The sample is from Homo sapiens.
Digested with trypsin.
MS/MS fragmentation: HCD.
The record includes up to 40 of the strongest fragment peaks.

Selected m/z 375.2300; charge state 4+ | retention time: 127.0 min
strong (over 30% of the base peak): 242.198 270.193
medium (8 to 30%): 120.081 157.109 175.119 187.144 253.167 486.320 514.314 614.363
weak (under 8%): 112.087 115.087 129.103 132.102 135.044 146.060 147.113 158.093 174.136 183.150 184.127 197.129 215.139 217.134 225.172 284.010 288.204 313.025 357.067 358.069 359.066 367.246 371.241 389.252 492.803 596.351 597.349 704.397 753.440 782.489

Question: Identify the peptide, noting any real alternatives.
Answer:
1. RIPFTLRPQTLR [0.99]

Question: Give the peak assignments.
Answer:
- 112.087: immonium R-NH3
- 120.081: immonium F
- 157.109: y1-H2O+
- 158.093: y1-NH3+
- 175.119: y1+
- 184.127: b3++
- 187.144: internal TL-CO
- 197.129: internal TL-H2O
- 215.139: internal TL
- 242.198: a2+
- 253.167: b2-NH3+
- 270.193: b2+
- 288.204: y2+
- 367.246: b3+
- 371.241: y3-H2O+
- 389.252: y3+
- 486.320: a4+
- 492.803: y8++
- 514.314: b4+
- 596.351: y5-H2O+
- 597.349: b5-H2O+
- 614.363: y5+
- 753.440: y6-NH3+